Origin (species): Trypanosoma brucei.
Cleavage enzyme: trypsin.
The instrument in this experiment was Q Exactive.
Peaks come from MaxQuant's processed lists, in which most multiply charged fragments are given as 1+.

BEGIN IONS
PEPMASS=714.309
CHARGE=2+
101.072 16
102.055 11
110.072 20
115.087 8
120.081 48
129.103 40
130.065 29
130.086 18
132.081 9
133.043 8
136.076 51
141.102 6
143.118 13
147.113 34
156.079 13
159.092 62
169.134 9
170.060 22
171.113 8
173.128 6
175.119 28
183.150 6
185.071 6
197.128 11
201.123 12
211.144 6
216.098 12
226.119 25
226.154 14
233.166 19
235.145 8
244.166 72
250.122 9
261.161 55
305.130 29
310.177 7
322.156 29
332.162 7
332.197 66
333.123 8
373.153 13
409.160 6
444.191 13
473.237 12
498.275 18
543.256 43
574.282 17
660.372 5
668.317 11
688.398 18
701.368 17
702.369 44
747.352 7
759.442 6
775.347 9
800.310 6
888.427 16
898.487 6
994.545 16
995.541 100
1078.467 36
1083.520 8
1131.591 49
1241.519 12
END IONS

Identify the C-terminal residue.
The residue is lysine (K).

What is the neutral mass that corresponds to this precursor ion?
Taking the proton mass 1.00728 off the m/z and then multiplying by 2 gives 1426.603 Da.

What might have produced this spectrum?
WYGTC[+57.0215]WTYYK - 99%

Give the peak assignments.
159.092 = Imm-W; 136.076 = Imm-Y; 129.103 = y1-H2O+; 1078.467 = y8+; 147.113 = y1+; 322.156 = a2+; 130.086 = y1-NH3+; 574.282 = y4+; 1241.519 = y9+; 473.237 = y3+; 133.043 = Imm-C(cam); 310.177 = y2+

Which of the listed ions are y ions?
y1, y2, y3, y4, y8 and y9.

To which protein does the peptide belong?
Ubiquitin-fold modifier-conjugating enzyme 1 (Tb09.160.4150, Q38EZ0), residues 64 to 73.

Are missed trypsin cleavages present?
Count: 0.